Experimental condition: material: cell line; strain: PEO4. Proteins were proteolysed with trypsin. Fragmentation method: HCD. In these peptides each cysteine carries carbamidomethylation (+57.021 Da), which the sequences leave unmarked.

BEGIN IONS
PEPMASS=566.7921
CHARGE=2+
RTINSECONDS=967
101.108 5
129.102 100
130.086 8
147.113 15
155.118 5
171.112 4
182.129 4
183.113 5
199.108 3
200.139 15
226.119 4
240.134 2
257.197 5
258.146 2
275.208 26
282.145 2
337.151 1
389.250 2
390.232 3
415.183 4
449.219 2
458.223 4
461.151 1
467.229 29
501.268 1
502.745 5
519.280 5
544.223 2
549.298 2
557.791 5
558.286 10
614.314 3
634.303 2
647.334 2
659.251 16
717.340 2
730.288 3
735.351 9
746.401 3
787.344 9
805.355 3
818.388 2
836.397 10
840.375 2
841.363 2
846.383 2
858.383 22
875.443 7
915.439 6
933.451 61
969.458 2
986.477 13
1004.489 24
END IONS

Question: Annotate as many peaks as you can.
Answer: {"147.113": "y1", "275.208": "y2", "390.232": "y3", "519.280": "y4", "634.303": "y5", "735.351": "y6", "836.397": "y7", "933.451": "y8", "467.229": "y8 2+", "1004.489": "y9", "502.745": "y9 2+", "200.139": "b2", "614.314": "b6", "858.383": "b8", "986.477": "b9", "129.102": "y1-H2O", "130.086": "y1-NH3", "257.197": "y2-H2O", "501.268": "y4-H2O", "717.340": "y6-H2O", "818.388": "y7-H2O", "915.439": "y8-H2O", "458.223": "y8-H2O 2+", "182.129": "b2-H2O", "183.113": "b2-NH3", "840.375": "b8-H2O", "841.363": "b8-NH3", "969.458": "b9-NH3", "101.108": "a1", "557.791": "prec-H2O 2+", "558.286": "prec-NH3 2+", "171.112": "internal PT-CO", "199.108": "internal PT", "415.183": "internal PTTD", "461.151": "internal TDED", "544.223": "internal PTTDE", "659.251": "internal PTTDED"}

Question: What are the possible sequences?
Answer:
* KAPTTDEDKK - 99%